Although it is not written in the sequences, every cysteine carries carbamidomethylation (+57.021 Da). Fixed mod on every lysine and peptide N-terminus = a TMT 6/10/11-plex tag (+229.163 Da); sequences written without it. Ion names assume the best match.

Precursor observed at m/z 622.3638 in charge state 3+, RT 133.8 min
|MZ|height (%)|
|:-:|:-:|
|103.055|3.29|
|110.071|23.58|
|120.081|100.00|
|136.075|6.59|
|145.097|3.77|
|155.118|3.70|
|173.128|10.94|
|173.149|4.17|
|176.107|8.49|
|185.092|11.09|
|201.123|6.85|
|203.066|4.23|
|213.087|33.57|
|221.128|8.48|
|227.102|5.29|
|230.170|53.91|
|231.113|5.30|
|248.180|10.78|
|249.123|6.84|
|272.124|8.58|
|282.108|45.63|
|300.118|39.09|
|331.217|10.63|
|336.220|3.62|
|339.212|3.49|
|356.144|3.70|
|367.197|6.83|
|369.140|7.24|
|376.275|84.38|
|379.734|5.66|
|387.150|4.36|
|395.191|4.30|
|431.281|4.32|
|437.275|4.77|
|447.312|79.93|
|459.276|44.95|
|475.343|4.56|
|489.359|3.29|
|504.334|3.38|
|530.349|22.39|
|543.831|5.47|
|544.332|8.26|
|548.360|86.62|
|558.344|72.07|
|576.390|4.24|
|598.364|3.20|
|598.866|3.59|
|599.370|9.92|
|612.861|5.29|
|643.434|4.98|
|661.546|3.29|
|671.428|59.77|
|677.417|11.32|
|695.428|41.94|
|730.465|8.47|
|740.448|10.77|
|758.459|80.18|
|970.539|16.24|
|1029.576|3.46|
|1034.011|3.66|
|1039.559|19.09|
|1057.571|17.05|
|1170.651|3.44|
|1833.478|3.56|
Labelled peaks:
376.275 → y1 +K
447.312 → y2 +A
548.360 → y3 +T
695.428 → y4 +F
331.217 → b1 +T
459.276 → b2 +Q
558.344 → b3 +V
671.428 → b4 +L
758.459 → b5 +S
970.539 → b7 +PD
1057.571 → b8 +S
1170.651 → b9 +L
677.417 → y4-H2O
339.212 → y4-H2O(2+)
740.448 → b5-H2O
1039.559 → b8-H2O
431.281 → a2
530.349 → a3
643.434 → a4
730.465 → a5
1029.576 → a8
173.128 → internal LS-CO
185.092 → internal SP
201.123 → internal LS
203.066 → internal DS
213.087 → internal PD
221.128 → internal FT-CO
231.113 → internal FT-H2O
249.123 → internal FT
282.108 → internal SPD-H2O
300.118 → internal SPD
387.150 → internal SPDS
120.081 → F immonium
230.170 → tag ion
Likeliest peptide: TQVLSPDSLFTAK (confident)
Mods: only the fixed ones
Explained intensity: 85%
Bond coverage: 11 of 12
Species: Mus musculus

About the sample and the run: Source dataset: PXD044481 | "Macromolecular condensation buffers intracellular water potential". Organism(s): Mus musculus. Sample details: material: primary lung fibroblasts; tmt channels: control, hypoosmotic, hyperosmotic, low temperature, high temperature (duplicates) mixed in one run. Digestion enzyme: trypsin. Mass spectrometer: Q Exactive. Fragmentation method: HCD.